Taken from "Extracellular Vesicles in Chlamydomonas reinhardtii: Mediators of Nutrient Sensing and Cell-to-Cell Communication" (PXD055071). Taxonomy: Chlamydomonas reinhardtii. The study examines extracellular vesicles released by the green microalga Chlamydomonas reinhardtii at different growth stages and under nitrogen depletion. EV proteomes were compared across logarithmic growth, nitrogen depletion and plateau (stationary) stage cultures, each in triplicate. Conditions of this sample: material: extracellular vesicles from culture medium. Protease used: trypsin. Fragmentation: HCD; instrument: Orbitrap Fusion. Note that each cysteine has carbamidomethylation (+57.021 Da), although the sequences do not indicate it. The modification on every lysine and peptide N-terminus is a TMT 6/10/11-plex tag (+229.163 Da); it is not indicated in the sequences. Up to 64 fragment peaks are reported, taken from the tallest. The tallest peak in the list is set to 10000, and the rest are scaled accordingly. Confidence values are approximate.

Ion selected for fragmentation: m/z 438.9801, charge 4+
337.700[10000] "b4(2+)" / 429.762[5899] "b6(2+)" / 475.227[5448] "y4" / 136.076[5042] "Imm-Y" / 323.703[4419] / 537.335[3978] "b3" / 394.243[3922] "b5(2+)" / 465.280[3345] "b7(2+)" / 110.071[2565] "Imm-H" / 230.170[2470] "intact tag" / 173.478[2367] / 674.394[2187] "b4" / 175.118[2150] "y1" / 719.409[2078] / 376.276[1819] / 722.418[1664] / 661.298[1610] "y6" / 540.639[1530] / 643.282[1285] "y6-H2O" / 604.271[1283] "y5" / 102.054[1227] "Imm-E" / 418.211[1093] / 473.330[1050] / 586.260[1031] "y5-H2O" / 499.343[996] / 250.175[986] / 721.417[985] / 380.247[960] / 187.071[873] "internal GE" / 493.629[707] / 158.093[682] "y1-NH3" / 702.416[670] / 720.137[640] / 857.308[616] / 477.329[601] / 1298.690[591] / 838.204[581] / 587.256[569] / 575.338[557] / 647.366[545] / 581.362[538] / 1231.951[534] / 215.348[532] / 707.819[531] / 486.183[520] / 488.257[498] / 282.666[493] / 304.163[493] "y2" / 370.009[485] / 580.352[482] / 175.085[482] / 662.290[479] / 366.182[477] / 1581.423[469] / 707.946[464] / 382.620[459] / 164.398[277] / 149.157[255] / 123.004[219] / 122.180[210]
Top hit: HAVHIAAYGEGNER (confidence 99%)
PTMs: only the fixed ones; Molecular formula: C73[13C]4H118N23[15N]O23; Calculated monoisotopic mass: 1751.8906 Da; Error: +0.4 ppm; Share of listed intensity explained: 62%; Cleavages seen: 10 of 13; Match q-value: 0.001; Stretches of unproven order: H1-V3, G11-N12